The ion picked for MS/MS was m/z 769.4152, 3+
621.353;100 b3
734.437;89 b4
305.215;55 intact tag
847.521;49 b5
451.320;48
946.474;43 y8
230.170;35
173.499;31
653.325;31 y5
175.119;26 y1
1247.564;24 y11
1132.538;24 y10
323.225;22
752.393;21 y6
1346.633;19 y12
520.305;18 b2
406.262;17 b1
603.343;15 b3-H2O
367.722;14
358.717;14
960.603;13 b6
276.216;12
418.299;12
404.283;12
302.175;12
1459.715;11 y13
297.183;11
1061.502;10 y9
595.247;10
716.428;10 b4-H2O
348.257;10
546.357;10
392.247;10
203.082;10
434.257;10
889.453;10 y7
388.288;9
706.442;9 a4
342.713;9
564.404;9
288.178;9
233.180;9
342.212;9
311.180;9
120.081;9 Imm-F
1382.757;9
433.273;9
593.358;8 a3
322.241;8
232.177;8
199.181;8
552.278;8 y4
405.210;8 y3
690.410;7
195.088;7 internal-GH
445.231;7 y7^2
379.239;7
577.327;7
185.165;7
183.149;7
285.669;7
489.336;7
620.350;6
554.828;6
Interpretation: (+304.21)-TNTIILVDADGHVTFTER (confidence 99%)
Modified residues: a TMTpro tag on the N-terminus
Elemental formula: C95[13C]7H165N25[15N]2O33
Mass error: -0.0 ppm
Share of listed intensity explained: 59%
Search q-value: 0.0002
Protein match: Transport and golgi organization 2 homolog (Tango2, A0A8I6G5G3)
Residues whose order the peaks leave open: T16-E17

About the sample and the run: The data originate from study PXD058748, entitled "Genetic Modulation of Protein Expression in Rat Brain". Taxon: Rattus norvegicus. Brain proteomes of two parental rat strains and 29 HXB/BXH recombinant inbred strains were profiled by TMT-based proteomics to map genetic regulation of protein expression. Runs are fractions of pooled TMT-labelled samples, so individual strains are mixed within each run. Experimental condition: material: whole brain. The protease used was trypsin. Fragment spectra were generated by HCD and measured on Orbitrap Fusion.